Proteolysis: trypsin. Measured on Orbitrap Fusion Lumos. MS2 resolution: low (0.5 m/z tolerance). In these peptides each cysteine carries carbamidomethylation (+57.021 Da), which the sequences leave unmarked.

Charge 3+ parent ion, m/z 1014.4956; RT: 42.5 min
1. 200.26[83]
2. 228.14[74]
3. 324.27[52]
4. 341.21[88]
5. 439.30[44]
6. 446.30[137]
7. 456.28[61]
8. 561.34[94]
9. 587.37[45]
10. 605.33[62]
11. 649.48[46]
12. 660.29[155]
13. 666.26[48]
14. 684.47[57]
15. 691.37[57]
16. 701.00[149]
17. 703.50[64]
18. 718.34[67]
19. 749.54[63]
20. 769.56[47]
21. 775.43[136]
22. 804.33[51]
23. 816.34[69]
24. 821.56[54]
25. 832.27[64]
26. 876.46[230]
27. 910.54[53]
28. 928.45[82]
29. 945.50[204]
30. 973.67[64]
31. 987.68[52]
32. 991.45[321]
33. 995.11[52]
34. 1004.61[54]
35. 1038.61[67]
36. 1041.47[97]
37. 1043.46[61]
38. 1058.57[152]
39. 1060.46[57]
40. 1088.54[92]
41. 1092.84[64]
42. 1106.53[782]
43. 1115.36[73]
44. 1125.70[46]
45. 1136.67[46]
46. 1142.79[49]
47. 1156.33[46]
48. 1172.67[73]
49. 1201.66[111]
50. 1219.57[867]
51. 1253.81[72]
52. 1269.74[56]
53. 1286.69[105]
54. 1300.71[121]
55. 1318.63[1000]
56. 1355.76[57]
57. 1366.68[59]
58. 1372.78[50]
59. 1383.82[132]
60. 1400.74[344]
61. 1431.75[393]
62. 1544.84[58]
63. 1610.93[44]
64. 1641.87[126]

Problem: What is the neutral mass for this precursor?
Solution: 3040.465 Da, the result of (m/z minus 1.00728) times 3.

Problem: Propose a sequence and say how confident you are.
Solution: NLIDCSLELGGNNPLIVLDDTDVDEAAR
Estimated confidence: 99%

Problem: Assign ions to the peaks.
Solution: 200.26 (a2), 228.14 (b2), 324.27 (b3-NH3), 341.21 (b3), 446.30 (y4), 456.28 (b4), 561.34 (y5), 660.29 (y6), 701.00 (b13++), 703.50 (b6), 749.54 (b14++), 775.43 (y7), 816.34 (b7), 821.56 (y15++), 876.46 (y8), 928.45 (b8-NH3), 945.50 (b8), 991.45 (y9), 1041.47 (b9-NH3), 1058.57 (b9), 1088.54 (y10-H2O), 1106.53 (y10), 1172.67 (b11), 1201.66 (y11-H2O), 1219.57 (y11), 1286.69 (b12), 1300.71 (y12-H2O), 1318.63 (y12), 1400.74 (b13), 1431.75 (y13), 1544.84 (y14), 1610.93 (b15), 1641.87 (y15)

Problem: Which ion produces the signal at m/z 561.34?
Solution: That's y5 at m/z 561.34, in other words the last 5 residues (DEAAR), charge 1+.

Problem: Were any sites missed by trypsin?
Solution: Zero missed sites.